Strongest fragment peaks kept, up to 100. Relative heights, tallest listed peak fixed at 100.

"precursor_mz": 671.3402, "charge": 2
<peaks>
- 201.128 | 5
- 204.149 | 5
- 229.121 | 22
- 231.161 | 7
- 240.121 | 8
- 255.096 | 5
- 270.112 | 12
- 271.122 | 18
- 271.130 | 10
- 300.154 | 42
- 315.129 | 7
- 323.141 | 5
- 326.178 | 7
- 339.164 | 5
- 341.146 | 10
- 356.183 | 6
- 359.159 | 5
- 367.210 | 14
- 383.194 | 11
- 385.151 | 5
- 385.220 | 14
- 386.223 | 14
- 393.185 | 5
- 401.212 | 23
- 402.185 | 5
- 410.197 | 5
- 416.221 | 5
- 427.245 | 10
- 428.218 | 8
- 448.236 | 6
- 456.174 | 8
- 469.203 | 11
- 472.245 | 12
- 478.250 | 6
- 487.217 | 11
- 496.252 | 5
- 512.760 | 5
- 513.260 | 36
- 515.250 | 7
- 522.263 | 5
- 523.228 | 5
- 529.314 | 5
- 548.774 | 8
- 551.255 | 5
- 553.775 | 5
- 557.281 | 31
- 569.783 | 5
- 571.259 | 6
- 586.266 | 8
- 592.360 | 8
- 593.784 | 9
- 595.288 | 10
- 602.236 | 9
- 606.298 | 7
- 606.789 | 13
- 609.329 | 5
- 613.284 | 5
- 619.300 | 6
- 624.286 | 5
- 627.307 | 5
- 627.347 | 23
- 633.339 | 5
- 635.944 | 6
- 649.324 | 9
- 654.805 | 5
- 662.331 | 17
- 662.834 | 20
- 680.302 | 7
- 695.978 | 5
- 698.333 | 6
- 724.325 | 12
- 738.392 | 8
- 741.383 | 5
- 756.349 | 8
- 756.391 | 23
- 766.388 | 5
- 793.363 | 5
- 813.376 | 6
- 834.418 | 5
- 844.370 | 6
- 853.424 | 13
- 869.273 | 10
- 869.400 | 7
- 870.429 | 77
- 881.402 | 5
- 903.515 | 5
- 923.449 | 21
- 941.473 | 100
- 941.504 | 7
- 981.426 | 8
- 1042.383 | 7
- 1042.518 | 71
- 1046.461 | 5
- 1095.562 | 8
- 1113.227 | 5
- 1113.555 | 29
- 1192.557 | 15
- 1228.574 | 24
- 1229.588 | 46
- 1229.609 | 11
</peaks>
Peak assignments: y3+ 385.220, y5+ 627.347, y6+ 756.391, y7+ 870.429, y8+ 941.473, y9+ 1042.518, y10+ 1113.555, y10++ 557.281, y11+ 1228.574, b2+ 229.121, b3+ 300.154, b5+ 472.245, y3-H2O+ 367.210, y4-H2O+ 496.252, y5-H2O+ 609.329, y8-H2O+ 923.449, y9-H2O++ 512.760, y10-NH3++ 548.774, b4-H2O+ 383.194, parent-H2O++ 662.331, parent-NH3++ 662.834, int. ANE 315.129, int. DATA 359.159, int. ANEL 428.218
Best hit: IDATANELEHTK - very high
PTMs: none
Precursor error: +6.4 ppm
Matched intensity: 48%
Bond coverage: 8 of 11
Precursor neutral mass: 1340.666 Da
Order not fixed by the main ion series: L8-E9, H10-K12

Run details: Enzyme: trypsin. Instrument | timsTOF Pro.